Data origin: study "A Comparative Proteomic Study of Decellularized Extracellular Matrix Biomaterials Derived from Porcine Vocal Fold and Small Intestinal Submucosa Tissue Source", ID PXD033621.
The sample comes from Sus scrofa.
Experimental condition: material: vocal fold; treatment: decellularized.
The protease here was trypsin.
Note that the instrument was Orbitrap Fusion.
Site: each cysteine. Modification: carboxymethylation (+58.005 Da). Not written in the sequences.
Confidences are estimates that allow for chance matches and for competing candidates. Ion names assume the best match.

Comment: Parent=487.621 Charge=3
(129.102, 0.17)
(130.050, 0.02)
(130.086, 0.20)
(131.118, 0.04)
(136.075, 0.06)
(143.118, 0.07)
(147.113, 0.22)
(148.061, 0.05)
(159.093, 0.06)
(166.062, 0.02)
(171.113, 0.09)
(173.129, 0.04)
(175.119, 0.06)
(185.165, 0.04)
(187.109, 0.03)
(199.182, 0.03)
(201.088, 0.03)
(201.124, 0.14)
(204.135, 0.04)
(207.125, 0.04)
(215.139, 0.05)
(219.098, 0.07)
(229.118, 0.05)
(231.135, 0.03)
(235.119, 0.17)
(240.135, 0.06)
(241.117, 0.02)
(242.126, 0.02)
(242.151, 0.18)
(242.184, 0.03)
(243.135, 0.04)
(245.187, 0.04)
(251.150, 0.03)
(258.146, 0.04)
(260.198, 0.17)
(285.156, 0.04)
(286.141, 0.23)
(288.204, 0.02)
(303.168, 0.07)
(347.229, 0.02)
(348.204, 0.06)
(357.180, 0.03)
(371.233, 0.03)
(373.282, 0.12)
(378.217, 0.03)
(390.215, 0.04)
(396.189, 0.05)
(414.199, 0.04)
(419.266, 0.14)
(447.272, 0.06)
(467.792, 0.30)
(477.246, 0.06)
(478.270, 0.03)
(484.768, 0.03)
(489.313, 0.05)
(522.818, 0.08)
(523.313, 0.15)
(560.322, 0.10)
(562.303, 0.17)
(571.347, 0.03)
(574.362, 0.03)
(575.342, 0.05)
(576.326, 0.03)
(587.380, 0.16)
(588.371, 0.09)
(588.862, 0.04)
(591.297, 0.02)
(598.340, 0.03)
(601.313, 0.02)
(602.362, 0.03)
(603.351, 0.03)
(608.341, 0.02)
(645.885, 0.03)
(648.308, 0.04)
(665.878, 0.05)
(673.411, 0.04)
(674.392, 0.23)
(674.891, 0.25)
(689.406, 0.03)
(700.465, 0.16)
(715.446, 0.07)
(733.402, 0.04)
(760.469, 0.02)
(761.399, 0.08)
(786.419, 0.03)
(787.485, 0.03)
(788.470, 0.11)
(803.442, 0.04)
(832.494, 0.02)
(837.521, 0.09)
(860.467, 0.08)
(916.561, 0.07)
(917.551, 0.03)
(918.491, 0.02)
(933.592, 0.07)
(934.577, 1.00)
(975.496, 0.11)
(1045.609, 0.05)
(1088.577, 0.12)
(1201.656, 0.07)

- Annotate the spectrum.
  y1 147.113, y2 260.198, y3 373.282, y5 587.380, y6 700.465, y7 837.521, y7^2 419.266, y8 934.577, y8^2 467.792, y10^2 588.371, y11^2 645.885, y12^2 674.392, b2 171.113, b3 286.141, b7 761.399, b10 1088.577, b11 1201.656, y1-H2O 129.102, y1-NH3 130.086, y8-NH3 917.551, y9-NH3 1045.609, y9-NH3^2 523.313, y12-NH3^2 665.878, b9-H2O^2 478.270, a2 143.118, a3 258.146, a7 733.402, internal-DL-CO 201.124, internal-PH-CO 207.125, internal-DL 229.118, internal-PH 235.119, internal-LQ 242.151, internal-HI 251.150, internal-PHI 348.204, internal-DLQ 357.180, internal-GDLQ 414.199, internal-PHIV 447.272, internal-PHIVN[Deamidated] 562.303, y12^2 13C 674.891

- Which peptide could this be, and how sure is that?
  IGDLQPHIVN[Deamidated]LLK - 98%